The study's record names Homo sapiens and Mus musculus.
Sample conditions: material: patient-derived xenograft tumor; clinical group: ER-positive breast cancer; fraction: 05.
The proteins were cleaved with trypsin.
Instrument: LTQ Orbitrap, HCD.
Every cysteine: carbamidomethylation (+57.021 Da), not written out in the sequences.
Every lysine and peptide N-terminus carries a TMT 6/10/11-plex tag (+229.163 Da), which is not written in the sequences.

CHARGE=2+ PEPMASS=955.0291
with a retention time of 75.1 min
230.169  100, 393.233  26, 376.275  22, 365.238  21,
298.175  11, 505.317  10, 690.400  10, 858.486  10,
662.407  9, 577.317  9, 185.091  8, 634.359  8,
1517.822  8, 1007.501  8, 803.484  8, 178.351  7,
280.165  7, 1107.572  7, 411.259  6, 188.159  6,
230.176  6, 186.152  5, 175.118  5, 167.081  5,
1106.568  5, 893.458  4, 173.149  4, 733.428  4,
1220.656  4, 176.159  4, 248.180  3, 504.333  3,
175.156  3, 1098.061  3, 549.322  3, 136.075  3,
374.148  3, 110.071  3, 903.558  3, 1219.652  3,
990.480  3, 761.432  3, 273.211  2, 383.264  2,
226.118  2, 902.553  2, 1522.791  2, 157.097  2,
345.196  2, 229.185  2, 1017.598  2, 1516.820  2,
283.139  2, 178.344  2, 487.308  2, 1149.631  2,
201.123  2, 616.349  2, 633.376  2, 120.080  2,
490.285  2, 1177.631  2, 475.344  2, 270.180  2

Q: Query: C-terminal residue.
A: That is lysine (K).

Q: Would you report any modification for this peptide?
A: No reportable modification.

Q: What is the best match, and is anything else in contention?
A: YPSIIVNCVEEK, probability 99%

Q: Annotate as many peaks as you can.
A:
376.275 → y1
505.317 → y2
634.359 → y3
733.428 → y4
893.458 → y5
1007.501 → y6
1106.568 → y7
1219.652 → y8
1516.820 → y11
393.233 → b1
490.285 → b2
577.317 → b3
690.400 → b4
803.484 → b5
902.553 → b6
487.308 → y2-H2O
616.349 → y3-H2O
990.480 → y6-NH3
365.238 → a1
549.322 → a3
662.407 → a4
280.165 → PSI-H2O internal
298.175 → PSI internal
374.148 → VNC internal
411.259 → PSII internal
136.075 → imm Y
230.169 → whole tag
903.558 → b6 isotope
1220.656 → y8 isotope

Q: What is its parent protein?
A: 5'-3' exoribonuclease 2 (XRN2, Q9H0D6, Homo sapiens), residues 14 to 25; it is shared, with other genes numbering 1.